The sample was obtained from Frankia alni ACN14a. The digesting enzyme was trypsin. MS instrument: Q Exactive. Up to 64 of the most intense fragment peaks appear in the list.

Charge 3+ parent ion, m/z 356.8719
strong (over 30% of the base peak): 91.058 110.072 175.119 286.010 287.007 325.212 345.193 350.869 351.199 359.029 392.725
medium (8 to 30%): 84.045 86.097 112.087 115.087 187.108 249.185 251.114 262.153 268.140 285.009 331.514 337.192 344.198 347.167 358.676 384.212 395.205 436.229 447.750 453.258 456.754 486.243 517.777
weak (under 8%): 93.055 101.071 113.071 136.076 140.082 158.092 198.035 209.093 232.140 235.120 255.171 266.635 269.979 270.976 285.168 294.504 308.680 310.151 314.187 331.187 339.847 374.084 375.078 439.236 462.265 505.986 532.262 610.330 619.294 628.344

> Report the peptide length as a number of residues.
The peptide has 9 residues.

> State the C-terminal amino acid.
R, arginine.

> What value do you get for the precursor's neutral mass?
1067.594 Da. Working: subtract the proton mass 1.00728 from the m/z, then multiply by 3.

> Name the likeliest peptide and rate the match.
#1 QRPALRGDR | 99%

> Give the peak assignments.
84.05  imm. Q-NH3
86.10  imm. L/I
101.07  a1
112.09  imm. R-NH3
158.09  y1-NH3
175.12  y1
262.15  y7+++
268.14  b2-NH3
285.17  b2
308.68  y5++
314.19  y8+++
344.20  y6++
347.17  y3
350.87  p-H2O+++
351.20  p-NH3+++
384.21  y7-NH3++
392.73  y7++
436.23  b4-NH3
439.24  b8-NH3++
447.75  b8++
453.26  b4
462.27  y8-NH3++
486.24  y4-NH3
610.33  int(PALRGD)